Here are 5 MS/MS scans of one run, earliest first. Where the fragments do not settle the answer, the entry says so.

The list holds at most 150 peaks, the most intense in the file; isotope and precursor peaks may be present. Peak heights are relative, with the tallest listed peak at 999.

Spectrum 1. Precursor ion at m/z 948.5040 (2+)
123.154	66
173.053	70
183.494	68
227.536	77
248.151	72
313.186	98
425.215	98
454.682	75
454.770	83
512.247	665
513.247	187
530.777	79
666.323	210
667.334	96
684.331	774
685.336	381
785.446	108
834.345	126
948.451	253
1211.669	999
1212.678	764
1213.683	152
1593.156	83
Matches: unknown
Measured neutral mass: 1894.993 Da

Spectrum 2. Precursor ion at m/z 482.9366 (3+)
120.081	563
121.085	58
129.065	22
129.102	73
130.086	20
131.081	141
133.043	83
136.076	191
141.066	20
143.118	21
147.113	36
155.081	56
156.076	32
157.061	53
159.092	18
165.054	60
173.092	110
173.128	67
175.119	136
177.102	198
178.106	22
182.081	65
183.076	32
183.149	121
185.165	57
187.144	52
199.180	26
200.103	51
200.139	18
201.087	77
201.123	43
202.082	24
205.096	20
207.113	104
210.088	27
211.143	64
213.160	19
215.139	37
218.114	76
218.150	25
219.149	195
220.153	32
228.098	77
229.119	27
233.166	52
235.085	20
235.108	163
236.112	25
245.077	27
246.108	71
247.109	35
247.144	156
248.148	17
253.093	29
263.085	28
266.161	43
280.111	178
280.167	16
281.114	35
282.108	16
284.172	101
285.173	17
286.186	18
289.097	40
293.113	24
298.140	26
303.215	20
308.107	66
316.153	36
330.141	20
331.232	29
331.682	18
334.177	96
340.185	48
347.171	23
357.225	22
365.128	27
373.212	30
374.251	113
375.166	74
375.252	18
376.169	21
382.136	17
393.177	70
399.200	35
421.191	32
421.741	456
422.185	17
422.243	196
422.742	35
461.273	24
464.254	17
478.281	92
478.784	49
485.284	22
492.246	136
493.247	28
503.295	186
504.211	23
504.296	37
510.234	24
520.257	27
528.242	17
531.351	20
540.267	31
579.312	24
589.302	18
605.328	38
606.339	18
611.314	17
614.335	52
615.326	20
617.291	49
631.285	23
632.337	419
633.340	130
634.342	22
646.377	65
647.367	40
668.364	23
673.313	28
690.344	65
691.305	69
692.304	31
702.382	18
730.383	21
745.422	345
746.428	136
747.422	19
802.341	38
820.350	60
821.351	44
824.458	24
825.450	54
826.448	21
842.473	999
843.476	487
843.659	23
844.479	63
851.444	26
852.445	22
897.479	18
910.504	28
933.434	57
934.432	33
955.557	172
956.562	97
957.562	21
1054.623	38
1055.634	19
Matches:
  (cam)-TSFVLPLEEAKR, probability 0.75
Measured neutral mass: 1445.788 Da
Fragment annotation: 120.081 -> imm. F | 121.085 -> imm. F isotope | 131.081 -> a1 | 173.092 -> internal EA-CO | 175.119 -> y1 | 183.076 -> internal EA-H2O | 183.149 -> internal LP-CO | 185.165 -> internal VL-CO | 200.139 -> internal AK | 201.087 -> internal EA | 207.113 -> internal SF-CO | 211.143 -> internal LP | 213.160 -> internal VL | 218.114 -> a2 | 219.149 -> internal FV-CO | 220.153 -> internal FV-CO isotope | 228.098 -> b2-H2O | 235.108 -> internal SF | 236.112 -> internal SF isotope | 246.108 -> b2 | 247.144 -> internal FV | 248.148 -> internal FV isotope | 286.186 -> y2-NH3 | 303.215 -> y2 | 334.177 -> internal SFV | 340.185 -> internal PLE | 357.225 -> y3-NH3 | 373.212 -> y6++ | 374.251 -> y3 | 375.166 -> b3-H2O | 375.252 -> y3 isotope | 376.169 -> b3-H2O isotope | 393.177 -> b3 | 421.741 -> y7++ | 422.243 -> y7++ isotope | 422.742 -> y7++ 2nd isotope | 478.281 -> y8++ | 478.784 -> y8++ isotope | 485.284 -> y4-H2O | 492.246 -> b4 | 493.247 -> b4 isotope | 503.295 -> y4 | 504.296 -> y4 isotope | 540.267 -> internal PLEEA | 605.328 -> b5 | 632.337 -> y5 | 633.340 -> y5 isotope | 634.342 -> y5 2nd isotope | 668.364 -> internal PLEEAK | 702.382 -> b6 | 745.422 -> y6 | 746.428 -> y6 isotope | 824.458 -> y7-H2O | 825.450 -> y7-NH3 | 826.448 -> y7-NH3 isotope | 842.473 -> y7 | 843.476 -> y7 isotope | 844.479 -> y7 2nd isotope | 955.557 -> y8 | 956.562 -> y8 isotope | 957.562 -> y8 2nd isotope | 1054.623 -> y9 | 1055.634 -> y9 isotope

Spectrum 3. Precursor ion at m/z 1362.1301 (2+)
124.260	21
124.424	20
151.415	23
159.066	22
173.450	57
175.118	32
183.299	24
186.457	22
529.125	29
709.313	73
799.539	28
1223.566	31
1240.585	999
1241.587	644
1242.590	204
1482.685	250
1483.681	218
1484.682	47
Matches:
  SIEC(cam)YSINKNSWFFGPEMNSRR with an M+1 precursor, probability 0.60
Measured neutral mass: 2722.246 Da (M+1 peak)
Fragment annotation: 175.118 -> y1 | 1223.566 -> y10-NH3 | 1240.585 -> y10 | 1241.587 -> y10 isotope | 1242.590 -> y10 2nd isotope | 1482.685 -> b12 | 1483.681 -> b12 isotope | 1484.682 -> b12 2nd isotope

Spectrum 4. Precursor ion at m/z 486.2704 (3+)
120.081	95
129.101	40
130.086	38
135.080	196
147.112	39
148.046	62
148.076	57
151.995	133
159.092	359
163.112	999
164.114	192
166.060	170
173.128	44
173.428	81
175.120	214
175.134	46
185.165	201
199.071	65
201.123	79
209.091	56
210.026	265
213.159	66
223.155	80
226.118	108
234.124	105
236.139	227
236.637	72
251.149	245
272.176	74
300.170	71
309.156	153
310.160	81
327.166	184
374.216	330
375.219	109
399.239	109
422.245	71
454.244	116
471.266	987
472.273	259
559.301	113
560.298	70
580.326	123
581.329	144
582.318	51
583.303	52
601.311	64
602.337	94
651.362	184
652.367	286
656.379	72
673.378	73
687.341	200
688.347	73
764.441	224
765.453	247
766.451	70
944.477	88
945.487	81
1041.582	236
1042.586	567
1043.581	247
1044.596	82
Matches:
  VLWLSGLSEPGAAR with an M+1 precursor, probability 0.99
Modified residues: none; Molecular formula: C66H106N18O19; Bond coverage: 8 of 13; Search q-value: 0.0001; Measured neutral mass: 1455.789 Da (M+1 peak)
Fragment annotation: 159.092 -> imm. W | 175.120 -> y1 | 185.165 -> a2 | 213.159 -> b2 | 226.118 -> internal PGA | 236.139 -> y5++ | 300.170 -> y3-NH3 | 374.216 -> y4 | 375.219 -> y4 isotope | 399.239 -> b3 | 454.244 -> y5-NH3 | 471.266 -> y5 | 472.273 -> y5 isotope | 656.379 -> b6 | 687.341 -> y7 | 688.347 -> y7 isotope | 944.477 -> y10 | 945.487 -> y10 isotope

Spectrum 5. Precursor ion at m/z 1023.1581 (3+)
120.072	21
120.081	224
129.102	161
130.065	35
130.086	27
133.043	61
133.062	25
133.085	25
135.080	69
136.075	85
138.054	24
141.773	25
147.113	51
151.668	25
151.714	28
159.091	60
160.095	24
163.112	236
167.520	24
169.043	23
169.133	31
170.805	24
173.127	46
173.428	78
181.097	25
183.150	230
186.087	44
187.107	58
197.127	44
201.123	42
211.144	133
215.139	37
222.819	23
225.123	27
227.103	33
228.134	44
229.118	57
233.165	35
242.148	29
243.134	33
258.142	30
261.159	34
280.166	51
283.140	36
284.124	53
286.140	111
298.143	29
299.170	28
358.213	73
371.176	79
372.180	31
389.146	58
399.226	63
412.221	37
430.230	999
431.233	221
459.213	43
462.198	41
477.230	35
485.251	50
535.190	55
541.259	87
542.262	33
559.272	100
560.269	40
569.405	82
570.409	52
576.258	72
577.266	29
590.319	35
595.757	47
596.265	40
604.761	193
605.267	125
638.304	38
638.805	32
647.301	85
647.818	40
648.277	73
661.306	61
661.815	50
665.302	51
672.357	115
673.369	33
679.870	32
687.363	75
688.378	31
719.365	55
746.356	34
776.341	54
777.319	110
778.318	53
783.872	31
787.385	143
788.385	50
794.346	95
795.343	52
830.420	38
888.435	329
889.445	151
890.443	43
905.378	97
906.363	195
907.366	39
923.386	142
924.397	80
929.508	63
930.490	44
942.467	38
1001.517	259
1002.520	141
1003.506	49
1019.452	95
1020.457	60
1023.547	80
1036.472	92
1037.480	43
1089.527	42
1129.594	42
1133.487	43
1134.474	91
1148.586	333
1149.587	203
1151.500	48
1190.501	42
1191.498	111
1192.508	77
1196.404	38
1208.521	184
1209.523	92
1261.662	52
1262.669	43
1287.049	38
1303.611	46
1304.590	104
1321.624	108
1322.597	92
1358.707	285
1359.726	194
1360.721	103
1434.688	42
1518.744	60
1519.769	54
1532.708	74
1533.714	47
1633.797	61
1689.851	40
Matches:
  QHN(deam)GNLEEIDGLLDC(cam)PIFLTDLEPGEK, probability 0.90
  QHNGN(deam)LEEIDGLLDC(cam)PIFLTDLEPGEK, probability 0.10
The fragments leave the site open.
Modified residues: deamidation on N3 and carbamidomethylation on C15; Molecular formula: C133H207N33O48S; Error: +1.1 ppm; Bond coverage: 19 of 26; Measured neutral mass: 3066.452 Da
Fragment annotation (best match): 120.081 -> imm. F | 129.102 -> y1-H2O | 130.086 -> y1-NH3 | 133.043 -> imm. C(cam) | 147.113 -> y1 | 183.150 -> internal PI-CO | 201.123 -> internal ID-CO | 211.144 -> internal PI | 215.139 -> internal LT | 225.123 -> internal LE-H2O | 227.103 -> internal EP | 228.134 -> internal NL | 229.118 -> internal ID | 233.165 -> internal IF-CO | 243.134 -> internal LE | 258.142 -> y2-H2O | 261.159 -> internal IF | 284.124 -> internal EPG | 286.140 -> internal IDG | 358.213 -> internal PIF | 371.176 -> internal C(cam)PI | 372.180 -> internal LEE | 399.226 -> internal IDGL | 412.221 -> y4-H2O | 430.230 -> y4 | 431.233 -> y4 isotope | 459.213 -> internal TDLE | 462.198 -> b8++ | 535.190 -> b5-NH3 | 541.259 -> y5-H2O | 542.262 -> y5-H2O isotope | 559.272 -> y5 | 576.258 -> b10++ | 595.757 -> b11-H2O++ | 604.761 -> b11++ | 605.267 -> b11++ isotope | 648.277 -> b6-NH3 | 661.306 -> b12++ | 665.302 -> b6 | 672.357 -> y6 | 679.870 -> y12++ | 776.341 -> b7-H2O | 777.319 -> b7-NH3 | 778.318 -> b7-NH3 isotope | 787.385 -> y7 | 788.385 -> y7 isotope | 794.346 -> b7 | 795.343 -> b7 isotope | 888.435 -> y8 | 889.445 -> y8 isotope | 890.443 -> y8 2nd isotope | 905.378 -> b8-H2O | 906.363 -> b8-NH3 | 907.366 -> b8-NH3 isotope | 923.386 -> b8 | 924.397 -> b8 isotope | 930.490 -> y16++ | 1001.517 -> y9 | 1002.520 -> y9 isotope | 1019.452 -> b9-NH3 | 1020.457 -> b9-NH3 isotope | 1036.472 -> b9 | 1037.480 -> b9 isotope | 1133.487 -> b10-H2O | 1134.474 -> b10-NH3 | 1148.586 -> y10 | 1149.587 -> y10 isotope | 1151.500 -> b10 | 1190.501 -> b11-H2O | 1191.498 -> b11-NH3 | 1192.508 -> b11-NH3 isotope | 1208.521 -> b11 | 1209.523 -> b11 isotope | 1261.662 -> y11 | 1262.669 -> y11 isotope | 1303.611 -> b12-H2O | 1304.590 -> b12-NH3 | 1358.707 -> y12 | 1434.688 -> b13 | 1518.744 -> y13 | 1532.708 -> b14-NH3 | 1533.714 -> b14-NH3 isotope | 1633.797 -> y14

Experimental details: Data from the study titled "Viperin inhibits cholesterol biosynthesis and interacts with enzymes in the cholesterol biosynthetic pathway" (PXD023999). The sample was obtained from Homo sapiens. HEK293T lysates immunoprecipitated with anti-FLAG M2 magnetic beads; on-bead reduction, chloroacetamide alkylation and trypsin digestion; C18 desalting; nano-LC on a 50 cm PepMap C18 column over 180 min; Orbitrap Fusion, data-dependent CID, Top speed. Sample details: strain: HEK293T; material: cells; genotype: 3x-FLAG-viperin overexpression; treatment: anti-FLAG pull-down; extract: anti-FLAG immunoprecipitation. The proteins underwent trypsin digestion. MS2 spectra: HCD, acquired on Orbitrap Fusion.